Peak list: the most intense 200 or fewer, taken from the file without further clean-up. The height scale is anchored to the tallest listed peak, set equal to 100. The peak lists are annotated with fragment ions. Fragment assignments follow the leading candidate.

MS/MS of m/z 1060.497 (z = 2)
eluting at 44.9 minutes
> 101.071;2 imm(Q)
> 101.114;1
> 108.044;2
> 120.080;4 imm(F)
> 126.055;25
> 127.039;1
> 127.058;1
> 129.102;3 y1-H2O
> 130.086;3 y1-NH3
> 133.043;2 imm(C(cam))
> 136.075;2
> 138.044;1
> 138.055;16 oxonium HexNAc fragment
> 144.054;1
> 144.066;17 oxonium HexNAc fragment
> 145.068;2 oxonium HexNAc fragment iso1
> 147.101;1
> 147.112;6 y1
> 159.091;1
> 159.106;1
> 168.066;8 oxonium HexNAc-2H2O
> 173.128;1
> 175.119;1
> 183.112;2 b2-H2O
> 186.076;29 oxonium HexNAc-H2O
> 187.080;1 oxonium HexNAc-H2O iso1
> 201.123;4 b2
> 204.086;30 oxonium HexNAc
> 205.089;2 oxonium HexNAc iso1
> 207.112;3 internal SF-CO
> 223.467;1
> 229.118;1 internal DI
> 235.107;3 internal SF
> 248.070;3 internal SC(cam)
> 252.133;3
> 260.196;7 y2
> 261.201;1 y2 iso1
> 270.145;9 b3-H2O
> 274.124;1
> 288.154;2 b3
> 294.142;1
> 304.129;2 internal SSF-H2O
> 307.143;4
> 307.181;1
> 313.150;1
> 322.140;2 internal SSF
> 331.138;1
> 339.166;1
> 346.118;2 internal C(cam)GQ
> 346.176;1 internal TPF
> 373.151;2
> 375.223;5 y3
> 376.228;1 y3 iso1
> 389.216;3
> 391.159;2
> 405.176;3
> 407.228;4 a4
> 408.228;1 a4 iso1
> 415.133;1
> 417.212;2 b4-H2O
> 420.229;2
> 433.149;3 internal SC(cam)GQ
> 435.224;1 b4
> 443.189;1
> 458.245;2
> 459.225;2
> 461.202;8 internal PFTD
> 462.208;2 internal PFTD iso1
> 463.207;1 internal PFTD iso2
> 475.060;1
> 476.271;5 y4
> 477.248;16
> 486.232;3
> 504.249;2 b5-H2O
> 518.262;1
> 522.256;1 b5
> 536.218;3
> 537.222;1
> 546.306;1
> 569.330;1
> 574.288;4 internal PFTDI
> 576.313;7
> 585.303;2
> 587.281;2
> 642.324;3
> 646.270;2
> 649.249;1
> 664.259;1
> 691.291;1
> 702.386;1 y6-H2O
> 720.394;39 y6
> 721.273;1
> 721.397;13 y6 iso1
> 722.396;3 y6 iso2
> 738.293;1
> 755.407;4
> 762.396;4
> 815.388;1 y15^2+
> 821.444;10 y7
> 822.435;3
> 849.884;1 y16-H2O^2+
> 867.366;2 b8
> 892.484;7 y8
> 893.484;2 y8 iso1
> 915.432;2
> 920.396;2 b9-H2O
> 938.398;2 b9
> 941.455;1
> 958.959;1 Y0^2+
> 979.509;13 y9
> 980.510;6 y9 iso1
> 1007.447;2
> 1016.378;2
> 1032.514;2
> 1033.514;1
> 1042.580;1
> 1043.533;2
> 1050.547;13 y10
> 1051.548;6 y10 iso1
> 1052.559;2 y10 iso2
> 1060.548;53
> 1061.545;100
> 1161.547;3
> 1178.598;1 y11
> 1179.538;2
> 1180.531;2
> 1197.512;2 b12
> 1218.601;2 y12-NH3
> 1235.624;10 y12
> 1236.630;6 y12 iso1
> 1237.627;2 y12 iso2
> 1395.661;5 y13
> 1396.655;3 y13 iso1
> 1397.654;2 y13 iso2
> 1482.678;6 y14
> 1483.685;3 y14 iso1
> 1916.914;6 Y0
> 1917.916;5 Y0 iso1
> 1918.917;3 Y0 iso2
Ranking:
1. LSSFSC(cam)GQASATPFTDIK and O-linked sugar of composition HexNAc1 (+203.079 Da), position not fixed by the fragments [90%]

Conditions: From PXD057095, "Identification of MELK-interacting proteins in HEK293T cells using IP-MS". Sample: Homo sapiens. Experimental condition: strain: HEK293T; material: cell lysate; extract: anti-FLAG immunoprecipitate, 3×FLAG peptide eluate; time: 48 h after transfection. The enzyme used for digestion was trypsin. The instrument in this experiment was Q Exactive HF; ions were fragmented by HCD.